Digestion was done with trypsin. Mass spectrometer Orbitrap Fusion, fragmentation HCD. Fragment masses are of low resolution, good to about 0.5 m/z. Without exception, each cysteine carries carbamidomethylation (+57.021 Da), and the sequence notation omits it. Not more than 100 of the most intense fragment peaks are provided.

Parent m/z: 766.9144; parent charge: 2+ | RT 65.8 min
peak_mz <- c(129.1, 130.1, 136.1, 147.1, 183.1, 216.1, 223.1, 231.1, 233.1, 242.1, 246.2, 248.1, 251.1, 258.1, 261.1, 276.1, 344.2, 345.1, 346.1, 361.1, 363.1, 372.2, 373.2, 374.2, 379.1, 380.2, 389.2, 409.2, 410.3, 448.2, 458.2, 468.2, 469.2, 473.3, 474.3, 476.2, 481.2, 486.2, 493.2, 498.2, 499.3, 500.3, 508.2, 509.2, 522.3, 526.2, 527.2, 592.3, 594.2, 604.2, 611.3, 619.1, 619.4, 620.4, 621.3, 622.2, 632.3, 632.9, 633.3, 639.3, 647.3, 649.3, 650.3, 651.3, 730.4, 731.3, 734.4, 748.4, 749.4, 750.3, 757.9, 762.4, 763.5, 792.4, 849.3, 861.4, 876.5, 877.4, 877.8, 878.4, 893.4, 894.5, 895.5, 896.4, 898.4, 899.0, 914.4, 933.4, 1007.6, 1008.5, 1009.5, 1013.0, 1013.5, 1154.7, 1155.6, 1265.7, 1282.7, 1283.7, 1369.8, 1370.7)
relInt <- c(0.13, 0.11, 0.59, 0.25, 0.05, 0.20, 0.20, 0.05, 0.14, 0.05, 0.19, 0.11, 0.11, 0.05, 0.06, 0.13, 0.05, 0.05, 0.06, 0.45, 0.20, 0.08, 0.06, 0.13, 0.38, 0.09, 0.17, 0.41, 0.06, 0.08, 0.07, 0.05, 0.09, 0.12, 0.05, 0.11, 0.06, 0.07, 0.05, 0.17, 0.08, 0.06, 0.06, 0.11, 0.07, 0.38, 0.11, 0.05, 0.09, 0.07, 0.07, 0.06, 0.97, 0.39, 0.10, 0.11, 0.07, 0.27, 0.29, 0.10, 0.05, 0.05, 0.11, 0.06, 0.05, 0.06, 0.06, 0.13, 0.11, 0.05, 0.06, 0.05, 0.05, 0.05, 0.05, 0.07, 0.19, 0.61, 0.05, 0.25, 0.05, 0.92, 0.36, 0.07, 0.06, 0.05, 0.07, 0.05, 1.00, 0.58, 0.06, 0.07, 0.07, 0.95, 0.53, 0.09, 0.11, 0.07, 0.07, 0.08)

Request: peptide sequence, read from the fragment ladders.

Precursor m/z 766.9144, charge 2+, neutral mass 1531.814 Da.

y series, C-terminal end first, starting from the mass of water plus a proton (19.018):
y1 147.1: +128.1 = K/Q
y2 246.2: +99.1 = V
y3 409.2: +163.0 = Y
y4 522.3: +113.1 = L/I
y5 619.4: +97.1 = P
y7 894.5: +275.1 = possibly C(+57.02) + D, or F + K/Q, or K/Q + M(+15.99)
y8 1007.6: +113.1 = L/I
y9 1154.7: +147.1 = F
y10 1282.7: +128.0 = K/Q
Last y -> MH+ (whole peptide): 250.1 = possibly H + L/I, or S + Y

b fragments, read from the N-terminus, starting with one proton (1.007):
b2 251.1: +250.1 = possibly H + L/I, or S + Y
b3 379.1: +128.0 = K/Q
b4 526.2: +147.1 = F
b5 639.3: +113.1 = L/I
b7 914.4: +275.1 = possibly C(+57.02) + D, or F + K/Q, or K/Q + M(+15.99)

Partial sequence: <250.1>(K/Q)FL<275.1>PLYV(K/Q). Each L may be isoleucine.

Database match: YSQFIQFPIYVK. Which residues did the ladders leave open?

The gap of 250.1 is YS, calculated 250.095.
The gap of 275.1 is QF, calculated 275.127.
Whole peptide: calculated 1531.808 Da, measured 1531.814.

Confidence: 99%
Peak labels: 129.1 [y1-H2O] | 147.1 [y1] | 223.1 [a2] | 233.1 [b2-H2O] | 246.2 [y2] | 251.1 [b2] | 361.1 [b3-H2O] | 379.1 [b3] | 380.2 [b3 isotope] | 409.2 [y3] | 410.3 [y3 isotope] | 448.2 [y7++] | 498.2 [a4] | 508.2 [b4-H2O] | 509.2 [b4-NH3] | 522.3 [y4] | 526.2 [b4] | 527.2 [b4 isotope] | 611.3 [a5] | 619.4 [y5] | 620.4 [y5 isotope] | 622.2 [b5-NH3] | 639.3 [b5] | 748.4 [y6-H2O] | 757.9 [prec-H2O++] | 876.5 [y7-H2O] | 877.4 [y7-NH3] | 894.5 [y7] | 895.5 [y7 isotope] | 914.4 [b7] | 1007.6 [y8] | 1008.5 [y8 isotope] | 1154.7 [y9] | 1155.6 [y9 isotope] | 1265.7 [y10-NH3] | 1282.7 [y10] | 1283.7 [y10 isotope]